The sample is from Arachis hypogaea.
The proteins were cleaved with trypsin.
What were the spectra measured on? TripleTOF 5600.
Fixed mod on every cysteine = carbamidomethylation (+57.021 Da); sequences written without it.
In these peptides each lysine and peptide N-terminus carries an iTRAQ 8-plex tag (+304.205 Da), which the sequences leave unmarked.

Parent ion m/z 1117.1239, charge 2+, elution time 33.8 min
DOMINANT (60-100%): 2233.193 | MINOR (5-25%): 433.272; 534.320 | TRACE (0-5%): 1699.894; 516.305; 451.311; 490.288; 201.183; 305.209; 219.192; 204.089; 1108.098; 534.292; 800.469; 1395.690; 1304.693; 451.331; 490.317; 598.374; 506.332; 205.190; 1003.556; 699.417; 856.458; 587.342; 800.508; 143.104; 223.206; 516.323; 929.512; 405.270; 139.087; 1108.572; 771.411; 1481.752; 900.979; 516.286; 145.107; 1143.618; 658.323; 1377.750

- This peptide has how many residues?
  A total of 14 residues.

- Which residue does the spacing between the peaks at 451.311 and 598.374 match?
  The gap amounts to 147.063; the matching residue is phenylalanine (F) at residue mass 147.068.

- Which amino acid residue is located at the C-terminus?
  Lysine [K].

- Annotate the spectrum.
  y1 +K at 451.311, y2 +F at 598.374, y3 +T at 699.417, y4 +T at 800.469, y5 +E at 929.512, y9 at 1377.750, y12 +PPQ at 1699.894, y13^2 +T at 900.979, b1 +Q at 433.272, b2 +T at 534.320, b5 +PPQ at 856.458, b6 +F at 1003.556, b9 +STI at 1304.693, b2-H2O at 516.305, a1 at 405.270, a2 at 506.332, precursor-H2O^2 at 1108.098, precursor-NH3^2 at 1108.572, precursor at 2233.193, cleaved tag at 305.209

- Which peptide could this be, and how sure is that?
  1. QTPPQFSTIETTFK 99%

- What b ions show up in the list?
  b1, b2, b5, b6 and b9.